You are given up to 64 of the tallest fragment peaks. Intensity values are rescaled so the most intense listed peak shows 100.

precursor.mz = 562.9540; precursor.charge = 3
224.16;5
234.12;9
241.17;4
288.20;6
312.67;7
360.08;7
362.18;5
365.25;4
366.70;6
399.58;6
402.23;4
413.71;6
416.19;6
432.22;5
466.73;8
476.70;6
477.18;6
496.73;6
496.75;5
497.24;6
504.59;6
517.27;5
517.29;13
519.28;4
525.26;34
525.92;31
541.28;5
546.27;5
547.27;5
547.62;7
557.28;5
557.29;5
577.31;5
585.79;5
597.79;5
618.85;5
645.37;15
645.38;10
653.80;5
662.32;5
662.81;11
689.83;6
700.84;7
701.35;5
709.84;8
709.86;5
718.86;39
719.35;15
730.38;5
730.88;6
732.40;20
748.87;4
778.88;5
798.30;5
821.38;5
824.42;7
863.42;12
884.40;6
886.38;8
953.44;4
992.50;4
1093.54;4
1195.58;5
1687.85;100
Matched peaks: 288.20 y2 | 517.27 y4 | 645.37 y5 | 732.40 y6 | 366.70 y6^2 | 432.22 y7^2 | 992.50 y8 | 496.75 y8^2 | 1093.54 y9 | 547.27 y9^2 | 597.79 y10^2 | 662.32 y11^2 | 718.86 y12^2 | 525.26 y13^3 | 824.42 b7 | 585.79 b10^2 | 653.80 y11-NH3^2 | 709.86 y12-H2O^2 | 778.88 y13-NH3^2 | 557.28 precursor-NH3^3
Possible peptides:
1. LHIETTEMSKDNIR | 99%
Intensity explained: 32%; Bond coverage: 11 of 13; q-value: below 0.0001; Source protein: Oxygen tolerance (SAMN05444388_10993, A0A1M5S1N8); Location: 516-529; Precursor neutral mass: 1685.840 Da

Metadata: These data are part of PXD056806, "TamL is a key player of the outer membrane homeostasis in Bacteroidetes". The biological material was derived from Flavobacterium johnsoniae. Protease used: trypsin. Analysis was carried out on timsTOF Pro.